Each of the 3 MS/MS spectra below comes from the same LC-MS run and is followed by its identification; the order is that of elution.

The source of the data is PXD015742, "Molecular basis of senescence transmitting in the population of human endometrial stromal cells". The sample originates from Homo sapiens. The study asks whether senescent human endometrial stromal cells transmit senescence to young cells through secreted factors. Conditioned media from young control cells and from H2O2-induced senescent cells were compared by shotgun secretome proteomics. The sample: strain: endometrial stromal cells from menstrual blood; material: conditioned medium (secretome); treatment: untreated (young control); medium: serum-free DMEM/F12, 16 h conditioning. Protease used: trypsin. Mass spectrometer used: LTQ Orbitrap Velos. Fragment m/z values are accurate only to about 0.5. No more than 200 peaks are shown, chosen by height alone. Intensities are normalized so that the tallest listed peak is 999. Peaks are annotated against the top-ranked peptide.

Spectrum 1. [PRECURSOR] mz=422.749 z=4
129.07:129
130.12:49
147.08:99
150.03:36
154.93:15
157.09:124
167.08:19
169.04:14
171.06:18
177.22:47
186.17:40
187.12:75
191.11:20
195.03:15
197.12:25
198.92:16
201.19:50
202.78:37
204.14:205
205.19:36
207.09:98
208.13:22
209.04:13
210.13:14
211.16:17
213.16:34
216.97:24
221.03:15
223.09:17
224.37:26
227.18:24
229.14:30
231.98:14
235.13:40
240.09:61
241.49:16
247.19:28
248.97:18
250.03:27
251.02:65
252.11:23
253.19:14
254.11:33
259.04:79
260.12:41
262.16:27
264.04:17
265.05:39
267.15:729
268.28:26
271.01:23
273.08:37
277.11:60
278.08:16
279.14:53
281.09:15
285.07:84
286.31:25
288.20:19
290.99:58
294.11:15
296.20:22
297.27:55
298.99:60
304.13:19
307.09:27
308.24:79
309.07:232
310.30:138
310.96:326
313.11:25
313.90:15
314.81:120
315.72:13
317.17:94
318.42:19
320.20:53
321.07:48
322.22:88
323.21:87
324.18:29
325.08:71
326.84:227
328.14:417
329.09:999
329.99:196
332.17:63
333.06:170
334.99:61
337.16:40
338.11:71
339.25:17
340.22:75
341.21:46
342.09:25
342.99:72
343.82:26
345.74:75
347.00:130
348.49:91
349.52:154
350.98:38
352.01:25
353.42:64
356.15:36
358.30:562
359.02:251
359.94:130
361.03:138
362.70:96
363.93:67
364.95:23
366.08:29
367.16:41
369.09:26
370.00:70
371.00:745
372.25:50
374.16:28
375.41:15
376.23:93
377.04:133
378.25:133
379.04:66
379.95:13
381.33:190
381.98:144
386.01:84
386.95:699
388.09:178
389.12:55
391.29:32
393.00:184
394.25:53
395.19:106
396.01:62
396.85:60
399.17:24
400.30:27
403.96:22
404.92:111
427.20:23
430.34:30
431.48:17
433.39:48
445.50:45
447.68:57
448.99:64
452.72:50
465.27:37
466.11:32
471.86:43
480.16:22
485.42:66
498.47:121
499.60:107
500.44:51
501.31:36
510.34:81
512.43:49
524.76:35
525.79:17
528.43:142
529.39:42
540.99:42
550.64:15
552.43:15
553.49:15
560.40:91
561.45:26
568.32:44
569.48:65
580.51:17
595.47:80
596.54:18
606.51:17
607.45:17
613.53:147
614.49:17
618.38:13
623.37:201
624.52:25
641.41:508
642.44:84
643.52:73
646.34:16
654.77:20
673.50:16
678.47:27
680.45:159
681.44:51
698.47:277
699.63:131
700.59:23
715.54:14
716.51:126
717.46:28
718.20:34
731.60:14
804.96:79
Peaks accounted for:
147.08,y1
560.40,y10++
328.14,b4
359.02,b8++
386.95,b9++
129.07,y1-H2O or b3++
716.51,b8 or y14++
Sequences that fit:
  KAGAALGFGTDNVILIK (99%)

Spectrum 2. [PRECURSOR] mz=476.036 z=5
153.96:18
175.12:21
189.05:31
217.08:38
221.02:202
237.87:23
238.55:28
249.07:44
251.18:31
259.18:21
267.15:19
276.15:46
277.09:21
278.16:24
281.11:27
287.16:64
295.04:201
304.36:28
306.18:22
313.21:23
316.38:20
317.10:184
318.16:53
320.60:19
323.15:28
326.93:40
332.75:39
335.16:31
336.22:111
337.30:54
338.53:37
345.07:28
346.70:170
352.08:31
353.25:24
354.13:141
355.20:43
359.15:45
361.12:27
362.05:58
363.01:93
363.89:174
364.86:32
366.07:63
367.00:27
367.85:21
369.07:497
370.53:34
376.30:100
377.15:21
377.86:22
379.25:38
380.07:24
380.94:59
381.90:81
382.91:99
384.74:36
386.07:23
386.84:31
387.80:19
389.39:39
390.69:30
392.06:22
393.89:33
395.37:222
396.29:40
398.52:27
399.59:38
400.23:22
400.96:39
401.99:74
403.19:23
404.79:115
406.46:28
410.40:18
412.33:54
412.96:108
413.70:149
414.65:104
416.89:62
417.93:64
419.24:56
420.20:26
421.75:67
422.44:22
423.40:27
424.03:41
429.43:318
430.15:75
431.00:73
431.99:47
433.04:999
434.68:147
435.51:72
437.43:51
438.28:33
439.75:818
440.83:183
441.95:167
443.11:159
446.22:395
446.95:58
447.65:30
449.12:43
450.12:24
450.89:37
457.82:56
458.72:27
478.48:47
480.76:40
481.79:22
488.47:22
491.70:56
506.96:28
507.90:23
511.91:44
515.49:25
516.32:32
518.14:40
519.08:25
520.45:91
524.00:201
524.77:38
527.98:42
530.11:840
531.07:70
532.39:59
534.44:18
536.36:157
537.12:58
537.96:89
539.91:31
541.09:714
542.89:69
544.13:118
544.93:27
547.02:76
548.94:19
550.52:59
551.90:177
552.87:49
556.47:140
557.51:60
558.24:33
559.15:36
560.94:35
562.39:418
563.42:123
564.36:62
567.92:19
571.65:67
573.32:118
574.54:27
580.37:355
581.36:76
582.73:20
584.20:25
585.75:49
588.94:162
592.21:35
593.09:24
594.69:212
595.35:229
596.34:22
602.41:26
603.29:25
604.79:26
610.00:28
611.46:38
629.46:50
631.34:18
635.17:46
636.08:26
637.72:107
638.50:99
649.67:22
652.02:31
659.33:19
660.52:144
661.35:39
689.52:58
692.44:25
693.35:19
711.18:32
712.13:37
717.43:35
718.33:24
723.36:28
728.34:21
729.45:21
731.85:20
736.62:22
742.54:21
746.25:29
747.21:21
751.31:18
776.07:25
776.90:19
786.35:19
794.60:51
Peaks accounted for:
413.70,y7++
551.90,y9++
580.37,y10++
660.52,y11++
530.11,y14+++
562.39,y15+++
354.13,b3
595.35,b5
346.70,b6++
395.37,b7++
520.45,b10-H2O++
637.72,b12++ or y17+++
355.20,b3 isotope
596.34,b5 isotope
Sequences that fit:
  SEHLKPPPGNC[Carbamidomethyl]GFEHSKPTTR (99%)

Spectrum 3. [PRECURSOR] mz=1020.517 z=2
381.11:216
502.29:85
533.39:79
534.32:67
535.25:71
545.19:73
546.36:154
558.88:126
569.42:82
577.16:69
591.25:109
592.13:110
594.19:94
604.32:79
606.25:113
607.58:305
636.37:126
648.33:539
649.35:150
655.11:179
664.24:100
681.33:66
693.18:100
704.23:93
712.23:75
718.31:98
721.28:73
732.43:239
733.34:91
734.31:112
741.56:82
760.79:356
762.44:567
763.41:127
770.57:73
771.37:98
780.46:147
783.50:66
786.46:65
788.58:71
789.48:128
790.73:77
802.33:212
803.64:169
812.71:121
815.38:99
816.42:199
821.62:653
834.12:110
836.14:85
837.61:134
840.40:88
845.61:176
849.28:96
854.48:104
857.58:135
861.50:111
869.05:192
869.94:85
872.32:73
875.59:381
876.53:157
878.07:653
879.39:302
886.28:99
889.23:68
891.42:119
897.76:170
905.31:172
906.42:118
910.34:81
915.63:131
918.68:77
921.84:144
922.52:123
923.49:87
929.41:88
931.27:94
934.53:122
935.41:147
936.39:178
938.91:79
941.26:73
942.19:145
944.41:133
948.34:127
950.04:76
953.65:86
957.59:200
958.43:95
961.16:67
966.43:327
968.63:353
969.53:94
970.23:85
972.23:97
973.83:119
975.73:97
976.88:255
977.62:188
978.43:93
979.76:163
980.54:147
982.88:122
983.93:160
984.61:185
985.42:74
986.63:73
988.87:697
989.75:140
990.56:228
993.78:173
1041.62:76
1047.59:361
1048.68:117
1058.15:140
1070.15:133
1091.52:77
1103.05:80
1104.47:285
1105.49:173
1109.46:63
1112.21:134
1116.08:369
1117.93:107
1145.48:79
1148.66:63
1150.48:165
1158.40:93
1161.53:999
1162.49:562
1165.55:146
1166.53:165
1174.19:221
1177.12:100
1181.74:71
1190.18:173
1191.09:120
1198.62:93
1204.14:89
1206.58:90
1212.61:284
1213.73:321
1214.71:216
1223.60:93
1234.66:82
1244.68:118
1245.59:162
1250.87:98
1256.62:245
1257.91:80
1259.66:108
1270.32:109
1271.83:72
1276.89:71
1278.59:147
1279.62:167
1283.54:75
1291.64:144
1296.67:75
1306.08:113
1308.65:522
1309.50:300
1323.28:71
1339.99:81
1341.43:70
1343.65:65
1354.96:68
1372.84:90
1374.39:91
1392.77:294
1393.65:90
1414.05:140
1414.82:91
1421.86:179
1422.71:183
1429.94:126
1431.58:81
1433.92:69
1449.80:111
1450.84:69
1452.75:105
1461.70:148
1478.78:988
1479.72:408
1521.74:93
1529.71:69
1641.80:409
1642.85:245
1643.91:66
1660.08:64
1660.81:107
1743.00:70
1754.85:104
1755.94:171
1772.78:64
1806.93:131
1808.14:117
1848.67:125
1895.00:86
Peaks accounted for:
648.33,y6
762.44,y7
875.59,y8
990.56,y9
1047.59,y10
1104.47,y11
1161.53,y12
1308.65,y13
1421.86,y14
1478.78,y15
1641.80,y16
821.62,y16++
1754.85,y17
878.07,y17++
732.43,b6
879.39,b7
936.39,b8
1165.55,b11
1278.59,b12
1392.77,b13
1449.80,b14
1806.93,b17
861.50,b7-H2O
1529.71,b15-NH3
381.11,y3 or b3-H2O
591.25,y5 or a5
649.35,y6 isotope
733.34,b6 isotope
763.41,y7 isotope
876.53,y8 isotope
1048.68,y10 isotope
1105.49,y11 isotope
1162.49,y12 isotope
1309.50,y13 isotope
1393.65,b13 isotope
1422.71,y14 isotope
1450.84,b14 isotope
1479.72,y15 isotope
Sequences that fit:
  WVLYGLM[Oxidation]GGGDINGPLFSK (99%)